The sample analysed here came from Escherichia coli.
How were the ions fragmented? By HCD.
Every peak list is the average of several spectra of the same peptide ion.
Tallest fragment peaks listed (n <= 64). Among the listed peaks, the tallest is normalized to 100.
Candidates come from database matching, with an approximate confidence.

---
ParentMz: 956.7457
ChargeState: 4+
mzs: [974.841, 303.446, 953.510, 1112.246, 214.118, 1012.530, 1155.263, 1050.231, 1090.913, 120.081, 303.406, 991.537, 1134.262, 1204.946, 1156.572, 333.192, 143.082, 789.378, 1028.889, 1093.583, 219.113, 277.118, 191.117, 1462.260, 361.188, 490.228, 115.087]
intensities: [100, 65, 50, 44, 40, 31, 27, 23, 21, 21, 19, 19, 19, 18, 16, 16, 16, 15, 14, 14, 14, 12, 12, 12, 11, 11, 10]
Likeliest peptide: AAAFEGELIPASQIDRLATLPTYEEAIARLM[+15.9949]ATM[+15.9949]K
P(correct): 60%
Assigned peaks: 115.09: a2 | 120.08: immonium F | 143.08: b2 | 191.12: int. AF-28 | 214.12: b3 | 219.11: int. AF | 277.12: y2-17 | 333.19: a4 | 361.19: b4 | 490.23: b5 | 789.38: b8 | 974.84: y26(3+) | 1012.53: y27(3+) | 1050.23: y28(3+) | 1112.25: y30(3+) | 1155.26: y31(3+)